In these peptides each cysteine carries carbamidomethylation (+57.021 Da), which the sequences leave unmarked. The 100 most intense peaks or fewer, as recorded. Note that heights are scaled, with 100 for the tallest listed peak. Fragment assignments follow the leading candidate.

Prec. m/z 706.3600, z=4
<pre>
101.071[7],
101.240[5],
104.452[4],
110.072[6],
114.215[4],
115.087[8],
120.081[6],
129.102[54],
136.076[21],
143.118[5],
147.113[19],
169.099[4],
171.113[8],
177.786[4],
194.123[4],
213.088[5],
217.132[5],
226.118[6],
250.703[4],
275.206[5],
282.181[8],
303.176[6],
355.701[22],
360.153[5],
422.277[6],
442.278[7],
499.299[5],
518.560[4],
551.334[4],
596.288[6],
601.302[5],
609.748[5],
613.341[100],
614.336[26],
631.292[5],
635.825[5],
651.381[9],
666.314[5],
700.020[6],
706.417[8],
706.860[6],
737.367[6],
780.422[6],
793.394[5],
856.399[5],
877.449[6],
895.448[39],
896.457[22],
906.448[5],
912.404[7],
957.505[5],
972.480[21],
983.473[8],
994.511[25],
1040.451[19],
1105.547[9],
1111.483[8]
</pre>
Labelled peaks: 147.113 [y1 +K], 275.206 [y2 +K], 422.277 [y3 +F], 651.381 [y5 +TQ], 780.422 [y6 +E], 895.448 [y7 +D], 994.511 [y8 +V], 442.278 [b4], 499.299 [b5 +G], 613.341 [b6 +N], 355.701 [b7++ +P], 972.480 [b9 +FD], 129.102 [y1-H2O], 877.449 [y7-H2O], 1105.547 [y9-NH3], 601.302 [y10-H2O++], 635.825 [b12-H2O++], 793.394 [b15-NH3++], 226.118 [internal PQ], 360.153 [internal PFD], 101.071 [immonium Q], 120.081 [immonium F], 896.457 [y7 M+1]
Sequence: SRVVGNPFDSKTEQGPQVDETQFKK isolated at M+1
Reliability: 90%
Runners-up: -
Mods: none
Calculated monoisotopic mass: 2820.4042 Da
Explained intensity: 62%
Bond coverage: 12 of 24
Protein: Aldehyde dehydrogenase, mitochondrial (ALDH2, P05091)
Protein positions: 345-369
Observed mass: 2821.411 Da (M+1 peak)
Order taken from the database: S1-V4, F8-D9, S10-Q17, T21-Q22

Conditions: organism=Homo sapiens. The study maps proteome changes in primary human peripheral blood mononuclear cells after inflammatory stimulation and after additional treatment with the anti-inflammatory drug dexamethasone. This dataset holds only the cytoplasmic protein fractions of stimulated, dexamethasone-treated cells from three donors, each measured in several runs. Experimental condition: material: peripheral blood mononuclear cells; treatment: inflammatory stimulation plus dexamethasone; extract: cytoplasmic proteins. Digested with trypsin. Dissociation method: HCD.